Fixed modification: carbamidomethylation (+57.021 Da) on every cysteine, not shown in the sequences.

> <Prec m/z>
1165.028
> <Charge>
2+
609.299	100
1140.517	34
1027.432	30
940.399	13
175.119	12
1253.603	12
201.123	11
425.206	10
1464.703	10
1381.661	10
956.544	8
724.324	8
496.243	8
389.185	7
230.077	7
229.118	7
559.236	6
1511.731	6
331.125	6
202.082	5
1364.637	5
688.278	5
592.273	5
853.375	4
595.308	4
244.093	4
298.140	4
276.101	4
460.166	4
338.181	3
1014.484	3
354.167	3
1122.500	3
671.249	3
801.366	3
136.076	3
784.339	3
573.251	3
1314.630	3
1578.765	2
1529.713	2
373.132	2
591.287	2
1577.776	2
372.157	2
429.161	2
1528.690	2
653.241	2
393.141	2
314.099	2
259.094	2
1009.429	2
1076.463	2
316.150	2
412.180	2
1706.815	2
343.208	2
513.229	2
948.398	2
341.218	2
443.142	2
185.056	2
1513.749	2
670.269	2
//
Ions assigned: 175.119 y1+ | 338.181 y2+ | 609.299 y5+ | 724.324 y6+ | 853.375 y7+ | 940.399 y8+ | 1027.432 y9+ | 1140.517 y10+ | 1253.603 y11+ | 1381.661 y12+ | 1528.690 y13+ | 229.118 b2+ | 316.150 b3+ | 559.236 b5+ | 688.278 b6+ | 801.366 b7+ | 948.398 b8+ | 1076.463 b9+ | 591.287 y5-H2O+ | 592.273 y5-NH3+ | 1009.429 y9-H2O+ | 1122.500 y10-H2O+ | 1364.637 y12-NH3+ | 1464.703 y13-CH4SO+ | 1577.776 y14-CH4SO+ | 1706.815 y15-CH4SO+ | 298.140 b3-H2O+ | 412.180 b4-H2O+ | 670.269 b6-H2O+ | 671.249 b6-NH3+ | 784.339 b7-NH3+ | 201.123 a2+ | 202.082 int SN | 244.093 int NE | 259.094 int EE | 276.101 int M[Oxidation]Q | 331.125 int SNE | 389.185 int LM[Oxidation]Q | 429.161 int SEDP | 460.166 int SNEE | 136.076 imm(Y)
ID: DISNEELM[Oxidation]QILSSEDPSSYR [0.99]
Formula: C96H153N25O40S
Theoretical neutral mass: 2328.0427 Da
Matched intensity: 81%
Bond coverage: 15 of 19
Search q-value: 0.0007
Precursor neutral mass: 2328.041 Da

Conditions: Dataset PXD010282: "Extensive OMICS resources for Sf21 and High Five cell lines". Organisms in this study: Spodoptera frugiperda and Trichoplusia ni. The proteins had been digested by trypsin. Fragment peaks have been charge-reduced to 1+ wherever their charge could be determined.